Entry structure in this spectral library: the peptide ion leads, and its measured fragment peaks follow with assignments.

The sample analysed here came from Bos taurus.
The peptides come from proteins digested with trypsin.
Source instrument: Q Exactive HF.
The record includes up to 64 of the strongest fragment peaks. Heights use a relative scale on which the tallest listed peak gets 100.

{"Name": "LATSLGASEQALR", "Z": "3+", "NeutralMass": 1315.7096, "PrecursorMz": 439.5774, "ions": [[101.071, 34, "imm Q"], [102.055, 50, "imm E"], [110.072, 24], [120.081, 35], [129.102, 54], [143.118, 36, "internal LG-CO"], [147.113, 18], [155.082, 16], [157.134, 43, "a2"], [159.113, 25], [171.114, 22, "internal LG"], [173.129, 20], [175.118, 87, "y1"], [185.129, 34, "b2"], [185.165, 16], [187.109, 16], [189.087, 28, "internal TS"], [199.072, 23, "internal SE-H2O"], [199.181, 16], [217.082, 29, "internal SE"], [220.387, 14], [228.475, 16], [242.113, 16], [258.144, 30, "internal SLG"], [288.205, 29, "y2"], [303.561, 22], [345.223, 16], [359.242, 53, "y3"], [470.276, 22, "y4-NH3"], [471.759, 15], [484.175, 18], [487.301, 100, "y4"], [616.345, 54, "y5"], [703.378, 62, "y6"], [813.417, 27, "y8-H2O"], [831.432, 47, "y8"]]}
Posterior probability: 0.99

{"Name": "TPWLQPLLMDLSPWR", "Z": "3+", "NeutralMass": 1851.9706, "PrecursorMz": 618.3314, "ions": [[129.103, 16], [136.076, 24], [154.223, 11], [159.091, 12, "imm W"], [165.944, 14], [169.133, 13], [175.120, 45, "y1"], [183.150, 14], [201.125, 13, "internal LS"], [212.965, 29], [224.078, 11], [234.193, 11], [247.074, 19, "internal MD"], [284.139, 23, "internal PW"], [300.165, 13], [303.552, 12], [313.669, 19], [362.196, 16], [397.224, 15, "internal PWL"], [428.239, 13], [440.246, 14], [441.223, 17, "y3-NH3"], [458.253, 56, "y3"], [498.273, 13, "b4"], [545.282, 70, "y4"], [608.205, 13], [608.315, 15, "b5-H2O"], [626.327, 100, "b5"], [658.365, 62, "y5"], [665.832, 19], [673.360, 22], [773.389, 65, "y6"], [787.408, 17], [836.463, 31, "b7"], [860.447, 12], [904.437, 50, "y7"], [949.539, 25, "b8"], [1017.518, 40, "y8"], [1040.506, 13], [1195.626, 14, "b10"], [1310.734, 14]]}
Posterior probability: 0.98